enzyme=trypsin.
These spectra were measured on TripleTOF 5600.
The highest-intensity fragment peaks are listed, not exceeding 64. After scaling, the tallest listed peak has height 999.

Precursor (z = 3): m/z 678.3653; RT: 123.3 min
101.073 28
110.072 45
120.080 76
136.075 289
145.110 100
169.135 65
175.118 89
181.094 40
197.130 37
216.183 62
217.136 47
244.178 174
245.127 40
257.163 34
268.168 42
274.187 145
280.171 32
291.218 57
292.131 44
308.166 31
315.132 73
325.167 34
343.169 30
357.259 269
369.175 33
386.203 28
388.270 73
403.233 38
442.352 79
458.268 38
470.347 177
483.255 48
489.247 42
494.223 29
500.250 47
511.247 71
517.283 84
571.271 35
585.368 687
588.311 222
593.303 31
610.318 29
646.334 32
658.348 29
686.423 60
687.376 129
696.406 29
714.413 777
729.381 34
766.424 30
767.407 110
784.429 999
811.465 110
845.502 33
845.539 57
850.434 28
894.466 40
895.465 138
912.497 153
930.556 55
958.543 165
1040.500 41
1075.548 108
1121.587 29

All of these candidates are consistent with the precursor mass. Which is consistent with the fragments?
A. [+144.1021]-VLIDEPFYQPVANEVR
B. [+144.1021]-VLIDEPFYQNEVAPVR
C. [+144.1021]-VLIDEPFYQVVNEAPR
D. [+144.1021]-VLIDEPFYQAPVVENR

[+144.1021]-VLIDEPFYQPVANEVR, choice A. Ion matches (b and y): 18 for A, 14 for B, 13 for C and 14 for D.

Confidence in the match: very high, 99%
Assignments: 784.429 y(7); 714.413 b(5); 585.368 b(4); 136.075 imm Y; 357.259 b(2); 588.311 y(5); 470.347 b(3); 244.178 b(1); 958.543 b(7); 912.497 y(8); 274.187 y(2); 895.465 y(15)++; 687.376 y(6); 811.465 b(6); 767.407 y(7)-NH3; 1075.548 y(9); 145.110 intact tag; 175.118 y(1); 517.283 y(4); 442.352 a(3); 120.080 imm F; 315.132 int ANE; 511.247 int PVANE; 169.135 int PV-CO; 216.183 a(1); 686.423 a(5); 500.250 y(4)-NH3; 292.131 int YQ; 268.168 int PVA; 894.466 y(8)-H2O; 245.127 int PF; 403.233 y(3); 197.130 int PV; 257.163 y(2)-NH3; 766.424 y(7)-H2O; 610.318 int PVANEV; 1121.587 b(8); 696.406 b(5)-H2O; 386.203 y(3)-NH3